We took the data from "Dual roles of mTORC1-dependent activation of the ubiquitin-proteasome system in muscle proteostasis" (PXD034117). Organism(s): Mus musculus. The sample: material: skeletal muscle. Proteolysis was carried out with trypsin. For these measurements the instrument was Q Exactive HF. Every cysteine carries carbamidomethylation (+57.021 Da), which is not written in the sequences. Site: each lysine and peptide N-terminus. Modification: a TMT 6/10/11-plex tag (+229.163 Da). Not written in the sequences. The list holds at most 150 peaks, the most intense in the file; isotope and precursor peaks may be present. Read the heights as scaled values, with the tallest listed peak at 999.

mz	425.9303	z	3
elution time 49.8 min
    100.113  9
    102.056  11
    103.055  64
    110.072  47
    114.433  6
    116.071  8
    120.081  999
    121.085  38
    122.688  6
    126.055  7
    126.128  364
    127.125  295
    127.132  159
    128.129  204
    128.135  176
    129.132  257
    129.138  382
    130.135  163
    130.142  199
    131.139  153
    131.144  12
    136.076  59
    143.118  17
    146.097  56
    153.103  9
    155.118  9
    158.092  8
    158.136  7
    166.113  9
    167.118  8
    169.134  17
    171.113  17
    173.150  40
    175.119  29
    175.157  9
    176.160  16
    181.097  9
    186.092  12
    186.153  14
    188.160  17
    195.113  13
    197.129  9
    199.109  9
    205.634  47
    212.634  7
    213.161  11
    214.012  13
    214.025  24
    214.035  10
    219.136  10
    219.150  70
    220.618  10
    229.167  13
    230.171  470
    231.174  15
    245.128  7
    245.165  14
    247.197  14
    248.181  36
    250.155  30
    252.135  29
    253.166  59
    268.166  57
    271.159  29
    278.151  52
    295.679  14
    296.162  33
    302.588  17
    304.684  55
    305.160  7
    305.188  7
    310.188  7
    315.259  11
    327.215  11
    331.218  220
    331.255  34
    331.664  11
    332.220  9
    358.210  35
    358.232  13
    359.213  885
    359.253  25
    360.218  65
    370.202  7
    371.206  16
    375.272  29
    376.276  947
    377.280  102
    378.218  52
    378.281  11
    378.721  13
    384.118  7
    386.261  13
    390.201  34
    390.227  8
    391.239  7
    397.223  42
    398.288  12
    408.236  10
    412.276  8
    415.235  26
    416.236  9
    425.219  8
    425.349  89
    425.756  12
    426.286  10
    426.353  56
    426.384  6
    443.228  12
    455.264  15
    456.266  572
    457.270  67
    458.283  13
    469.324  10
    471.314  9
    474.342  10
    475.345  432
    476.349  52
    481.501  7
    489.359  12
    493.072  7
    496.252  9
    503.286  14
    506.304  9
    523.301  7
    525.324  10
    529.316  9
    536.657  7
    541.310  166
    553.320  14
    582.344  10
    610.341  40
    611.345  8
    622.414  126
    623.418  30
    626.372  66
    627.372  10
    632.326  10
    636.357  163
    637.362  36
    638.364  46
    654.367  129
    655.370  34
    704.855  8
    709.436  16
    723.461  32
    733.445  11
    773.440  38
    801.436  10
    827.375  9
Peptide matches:
* EPPTFVK (confidence 99%)
Modifications: only the fixed ones
Calculated monoisotopic mass: 1274.7640 Da
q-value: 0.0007
Taxon: Mus musculus
Precursor neutral mass: 1274.769 Da
Residues the ladder does not order: none
Fragment matches:
- Imm-E, 102.06
- Imm-F, 120.08
- Imm-F isotope, 121.09
- reporter, 126.13
- reporter, 127.13
- reporter, 127.13
- reporter, 128.13
- reporter, 128.14
- reporter, 129.13
- reporter, 129.14
- reporter, 130.14
- reporter, 130.14
- reporter, 131.14
- reporter, 131.14
- internal-PP-CO, 167.12
- internal-PT-CO, 171.11
- internal-PT-H2O, 181.10
- internal-PP, 195.11
- internal-PT, 199.11
- intact tag, 230.17
- intact tag isotope, 231.17
- internal-PPT-H2O, 278.15
- internal-PPT, 296.16
- a1+, 331.22
- a1+ isotope, 332.22
- b1+, 359.21
- y1-NH3+, 359.25
- b1+ isotope, 360.22
- y1+, 376.28
- y1+ isotope, 377.28
- y1+ 2nd isotope, 378.28
- internal-PPTF, 443.23
- b2+, 456.27
- b2+ isotope, 457.27
- y2+, 475.35
- y2+ isotope, 476.35
- a3+, 525.32
- b3+, 553.32
- y3+, 622.41
- y3+ isotope, 623.42
- a4+, 626.37
- a4+ isotope, 627.37
- b4-H2O+, 636.36
- b4-H2O+ isotope, 637.36
- b4+, 654.37
- b4+ isotope, 655.37
- y4+, 723.46
- a5+, 773.44
- b5+, 801.44